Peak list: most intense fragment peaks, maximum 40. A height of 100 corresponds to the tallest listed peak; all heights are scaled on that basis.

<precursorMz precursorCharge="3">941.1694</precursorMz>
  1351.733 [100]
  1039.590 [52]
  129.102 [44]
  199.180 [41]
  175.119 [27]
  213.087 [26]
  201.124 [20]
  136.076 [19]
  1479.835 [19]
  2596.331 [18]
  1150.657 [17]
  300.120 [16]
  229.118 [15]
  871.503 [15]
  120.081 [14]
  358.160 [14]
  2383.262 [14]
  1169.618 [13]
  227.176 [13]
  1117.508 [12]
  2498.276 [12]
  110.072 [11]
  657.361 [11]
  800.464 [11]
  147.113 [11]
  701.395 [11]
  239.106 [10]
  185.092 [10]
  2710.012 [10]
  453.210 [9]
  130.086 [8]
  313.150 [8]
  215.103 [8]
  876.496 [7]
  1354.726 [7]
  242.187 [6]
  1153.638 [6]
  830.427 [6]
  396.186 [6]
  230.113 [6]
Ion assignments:
y1: 175.119
y6: 701.395
y7: 800.464
y8: 871.503
y10: 1039.590
y11: 1153.638
y13: 1351.733
y14: 1479.835
y23: 2383.262
y24: 2498.276
b2: 227.176
a2: 199.180
int PD-28: 185.092
int LD-28: 201.124
int PD: 213.087
int DV: 215.103
int LD: 229.118
int LK: 242.187
int PDS: 300.120
int PTN: 313.150
Possible identities: {"LLPDSSTTAEDVLKPTNPAAVQAVLDR": "90%"}
Calculated mass: 2820.4869 Da | Precursor error: -0.2 ppm | Share of listed intensity explained: 63% | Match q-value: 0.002 | Cleavage: one end was not made by the enzyme | Order not shown by the fragments: S5-L13, P15-T16, P18-A19, Q22-D26

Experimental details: The study covers Spodoptera frugiperda and Trichoplusia ni. Conditions of this sample: strain: Sf21; material: cells; extract: tryptic peptides, high pH reversed-phase prefractionated; method: MaxQuant Andromeda peak list, HCD FTMS. Digestion enzyme: trypsin. The software merged each recognised isotope cluster into one peak at charge 1.